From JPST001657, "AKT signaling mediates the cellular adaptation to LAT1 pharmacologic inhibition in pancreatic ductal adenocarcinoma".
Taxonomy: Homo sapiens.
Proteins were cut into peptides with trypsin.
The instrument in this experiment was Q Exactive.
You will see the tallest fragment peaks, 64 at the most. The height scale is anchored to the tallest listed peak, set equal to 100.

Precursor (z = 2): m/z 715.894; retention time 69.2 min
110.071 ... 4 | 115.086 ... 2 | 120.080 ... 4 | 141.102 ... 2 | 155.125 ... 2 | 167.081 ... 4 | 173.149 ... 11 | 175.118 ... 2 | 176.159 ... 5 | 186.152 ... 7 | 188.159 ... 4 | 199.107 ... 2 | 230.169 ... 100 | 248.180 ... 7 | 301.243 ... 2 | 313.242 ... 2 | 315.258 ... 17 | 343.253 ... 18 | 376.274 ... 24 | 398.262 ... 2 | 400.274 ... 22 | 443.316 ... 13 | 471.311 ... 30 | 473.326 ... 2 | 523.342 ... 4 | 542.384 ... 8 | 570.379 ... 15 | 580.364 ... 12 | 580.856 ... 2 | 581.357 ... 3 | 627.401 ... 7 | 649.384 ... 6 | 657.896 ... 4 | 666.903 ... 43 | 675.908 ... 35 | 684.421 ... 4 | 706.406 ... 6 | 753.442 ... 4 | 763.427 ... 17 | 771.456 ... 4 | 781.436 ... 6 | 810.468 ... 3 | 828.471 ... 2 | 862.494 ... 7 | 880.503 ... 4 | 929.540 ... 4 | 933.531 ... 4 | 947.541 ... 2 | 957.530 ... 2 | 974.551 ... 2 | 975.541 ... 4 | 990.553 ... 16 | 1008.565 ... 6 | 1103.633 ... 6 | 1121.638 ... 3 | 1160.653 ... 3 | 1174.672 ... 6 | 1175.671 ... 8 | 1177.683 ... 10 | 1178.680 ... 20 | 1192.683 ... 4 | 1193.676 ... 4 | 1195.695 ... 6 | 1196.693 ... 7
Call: [+229.1629]-LGAVGGS[+79.9663]GFK[+229.1629] - 0.99
PTMs: a TMT 6/10/11-plex tag on the N-terminus, phosphorylation on S7 and a TMT 6/10/11-plex tag on K10
Molecular formula: C56[13C]8H106N13[15N]2O19P
From protein: Elongator complex protein 1 (ELP1, O95163)
Protein's organism: Homo sapiens
Precursor neutral mass: 1429.773 Da
Residues whose order the peaks leave open: none
Peak identities:
ion	m/z
y1	376.274
y2	523.342
y3	580.364
b1	343.253
b2	400.274
b3	471.311
b4	570.379
b5	627.401
b6	684.421
y4-H3PO4	649.384
y5-H3PO4	706.406
y6-H3PO4	763.427
y7-H3PO4	862.494
y8-H3PO4	933.531
y9-H3PO4	990.553
b7-H3PO4	753.442
b8-H3PO4	810.468
b9-H3PO4	957.530
a1	315.258
a3	443.316
a4	542.384
precursor-H3PO4++	666.903
Imm-F	120.080
tag ion	230.169